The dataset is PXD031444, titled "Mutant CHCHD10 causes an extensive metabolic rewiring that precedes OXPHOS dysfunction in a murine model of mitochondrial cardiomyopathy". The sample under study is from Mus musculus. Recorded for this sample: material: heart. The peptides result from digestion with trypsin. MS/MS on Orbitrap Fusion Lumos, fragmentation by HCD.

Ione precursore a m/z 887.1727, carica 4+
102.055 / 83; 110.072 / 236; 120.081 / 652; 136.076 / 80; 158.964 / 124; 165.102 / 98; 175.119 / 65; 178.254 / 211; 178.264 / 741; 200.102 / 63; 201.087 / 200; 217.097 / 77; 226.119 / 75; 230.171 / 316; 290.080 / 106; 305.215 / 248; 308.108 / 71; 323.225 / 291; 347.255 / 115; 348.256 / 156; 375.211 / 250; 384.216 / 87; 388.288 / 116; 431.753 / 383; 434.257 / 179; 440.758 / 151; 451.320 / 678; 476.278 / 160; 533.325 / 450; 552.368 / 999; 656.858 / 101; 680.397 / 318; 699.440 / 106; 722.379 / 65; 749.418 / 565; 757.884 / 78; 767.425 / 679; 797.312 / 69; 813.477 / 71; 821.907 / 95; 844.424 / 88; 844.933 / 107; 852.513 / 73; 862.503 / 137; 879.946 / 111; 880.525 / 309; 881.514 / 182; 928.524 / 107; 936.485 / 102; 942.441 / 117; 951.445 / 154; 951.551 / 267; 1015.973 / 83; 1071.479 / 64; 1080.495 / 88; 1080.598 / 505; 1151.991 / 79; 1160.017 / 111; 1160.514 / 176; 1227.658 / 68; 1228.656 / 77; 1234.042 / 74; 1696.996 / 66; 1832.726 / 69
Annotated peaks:
451.320: y1 +K[+304.2071]
552.368: y2 +T
699.440: y3 +F
813.477: y4 +N
928.524: y5 +D
821.907: y11(2+)
1160.017: y16(2+)
434.257: b1 +[+304.2071]-E
533.325: b2 +V
680.397: b3 +F
767.425: b4 +S
880.525: b5 +L
951.551: b6 +A
1080.598: b7 +E
1227.658: b8 +F
942.441: y13-17(2+)
1071.479: y15-17(2+)
749.418: b4-18
862.503: b5-18
852.513: a5
201.087: internal AE
290.080: internal C[+57.0215]E
308.108: internal FC[+57.0215]
102.055: immonium E
120.081: immonium F
305.215: intact tag
1160.514: y16(2+)+i
1228.656: b8+i
Interpretation: [+304.2071]-EVFSLAEFC[+57.0215]EEEEEERQGDDNFTK[+304.2071]
Confidence: firm, 99%
Next best: none in contention
PTMs: a TMTpro tag on the N-terminus, carbamidomethylation on C9 and a TMTpro tag on K24 | Chemical formula: C140[13C]14H231N33[15N]4O56S | Monoisotopic mass: 3544.6437 Da | Cleavages seen: 14 of 23 | Protein: Protein FAM114A2 (Fam114a2, Q8VE88) | Species: Mus musculus | Neutral mass: 3544.662 Da | Residues whose order the peaks leave open: C9-E13, E14-D19